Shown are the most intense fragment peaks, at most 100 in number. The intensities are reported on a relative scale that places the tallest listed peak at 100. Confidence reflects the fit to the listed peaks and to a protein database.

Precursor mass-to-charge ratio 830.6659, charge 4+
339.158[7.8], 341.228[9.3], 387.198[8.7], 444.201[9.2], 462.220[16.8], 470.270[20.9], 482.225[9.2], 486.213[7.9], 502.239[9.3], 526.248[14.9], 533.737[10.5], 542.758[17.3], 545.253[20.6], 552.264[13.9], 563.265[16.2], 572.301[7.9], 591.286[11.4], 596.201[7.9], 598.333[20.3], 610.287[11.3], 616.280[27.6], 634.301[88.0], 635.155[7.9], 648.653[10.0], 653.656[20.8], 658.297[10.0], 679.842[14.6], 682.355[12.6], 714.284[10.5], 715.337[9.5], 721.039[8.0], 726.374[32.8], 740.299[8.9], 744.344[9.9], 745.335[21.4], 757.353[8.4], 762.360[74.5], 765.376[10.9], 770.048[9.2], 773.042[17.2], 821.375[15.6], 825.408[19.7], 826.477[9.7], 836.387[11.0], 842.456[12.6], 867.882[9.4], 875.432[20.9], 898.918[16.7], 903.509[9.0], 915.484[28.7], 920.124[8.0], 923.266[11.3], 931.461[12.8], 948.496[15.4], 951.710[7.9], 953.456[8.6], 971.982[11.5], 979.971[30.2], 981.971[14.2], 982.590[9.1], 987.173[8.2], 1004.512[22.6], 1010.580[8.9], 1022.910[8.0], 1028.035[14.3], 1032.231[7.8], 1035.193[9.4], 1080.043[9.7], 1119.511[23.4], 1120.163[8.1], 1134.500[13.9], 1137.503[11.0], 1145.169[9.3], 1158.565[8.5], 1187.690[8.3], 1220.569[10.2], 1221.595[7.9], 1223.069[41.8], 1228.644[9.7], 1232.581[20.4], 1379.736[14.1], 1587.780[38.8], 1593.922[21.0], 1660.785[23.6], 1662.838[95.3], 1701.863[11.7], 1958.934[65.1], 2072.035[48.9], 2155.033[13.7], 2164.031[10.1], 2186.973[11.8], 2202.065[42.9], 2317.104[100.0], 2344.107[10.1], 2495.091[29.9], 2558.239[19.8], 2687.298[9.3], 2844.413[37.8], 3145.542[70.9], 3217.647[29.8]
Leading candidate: RALEQQVEEM(ox)KTQLEELEDELQATEDAK (strong, 90%)
PTMs: oxidation on M10
Chemical formula: C137H227N37O56S
Matched intensity: 37%
Bond coverage: 15 of 27
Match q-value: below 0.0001
Protein match: Myosin-9 (MYH9, P35579)
Location: 1528-1555
Species: Homo sapiens
Annotation: 462.220 y4, 563.265 y5 +T, 634.301 y6 +A, 762.360 y7 +Q, 875.432 y8 +L, 1119.511 y10 +DE, 2495.091 y21, 341.228 b3 +RAL, 470.270 b4 +E, 598.333 b5 +Q, 679.842 b11^2+, 1587.780 b13 +TQ, 1958.934 b16 +LEE, 979.971 b16^2+, 653.656 b16^3+, 2072.035 b17 +L, 1158.565 b19^2+ +ED, 1223.069 b20^2+ +E, 2558.239 b21 +L, 953.456 b24^3+ +QAT, 444.201 y4-H2O, 545.253 y5-H2O, 744.344 y7-H2O, 745.335 y7-NH3, 616.280 y11-NH3^2+

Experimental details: organism=Homo sapiens. The sample: material: esophageal biopsy. The digest was prepared with trypsin. Spectra were acquired on timsTOF Pro 2.